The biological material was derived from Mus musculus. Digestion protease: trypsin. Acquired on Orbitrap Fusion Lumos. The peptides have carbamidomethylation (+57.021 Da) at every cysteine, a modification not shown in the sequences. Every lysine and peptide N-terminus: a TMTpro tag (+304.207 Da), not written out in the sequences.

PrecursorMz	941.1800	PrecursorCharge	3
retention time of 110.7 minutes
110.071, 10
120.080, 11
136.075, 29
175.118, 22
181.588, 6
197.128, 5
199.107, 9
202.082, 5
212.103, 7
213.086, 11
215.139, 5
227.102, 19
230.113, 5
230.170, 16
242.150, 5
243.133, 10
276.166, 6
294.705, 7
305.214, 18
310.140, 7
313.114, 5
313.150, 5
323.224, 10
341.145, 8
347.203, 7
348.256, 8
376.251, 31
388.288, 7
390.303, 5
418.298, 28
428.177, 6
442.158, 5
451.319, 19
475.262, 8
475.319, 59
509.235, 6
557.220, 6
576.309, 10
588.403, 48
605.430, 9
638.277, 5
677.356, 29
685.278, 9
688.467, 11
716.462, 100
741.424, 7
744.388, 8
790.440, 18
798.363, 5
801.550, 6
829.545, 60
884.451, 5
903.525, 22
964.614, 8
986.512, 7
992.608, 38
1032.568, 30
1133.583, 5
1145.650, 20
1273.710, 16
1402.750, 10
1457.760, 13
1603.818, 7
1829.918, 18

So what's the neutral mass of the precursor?
Mass (neutral) 2820.518 Da, computed as (m/z − 1.00728) × 3.

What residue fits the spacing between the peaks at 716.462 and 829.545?
The spacing comes out at 113.083. That corresponds to leucine or isoleucine (L/I), residue mass 113.084.

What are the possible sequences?
AVLQLYPENSEQLELITTQATR (confidence 99%)

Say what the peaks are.
716.462: b4, 829.545: b5, 475.319: b2, 588.403: b3, 992.608: b6, 376.251: b1, 1032.568: y9, 136.075: imm(Y), 677.356: y6, 903.525: y8, 175.118: y1, 1145.650: y10, 227.102: internal PE, 305.214: cleaved tag, 790.440: y7, 1829.918: y16, 1273.710: y11, 688.467: a4, 576.309: y5, 1402.750: y12, 243.133: internal LE, 685.278: internal PENSEQ, 199.107: internal PE-CO, 964.614: a6, 348.256: a1, 341.145: internal PEN, 475.262: y4, 347.203: y3, 1603.818: y14, 212.103: internal TQ-H2O, 801.550: a5, 557.220: internal PENSE, 428.177: internal PENS, 276.166: y2, 242.150: internal LQ, 215.139: internal IT, 230.113: internal TQ, 197.128: internal IT-H2O, 202.082: internal NS

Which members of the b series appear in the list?
b1, b2, b3, b4, b5 and b6.

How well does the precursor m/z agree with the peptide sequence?
Theoretical m/z 941.1804; mass error -0.4 ppm.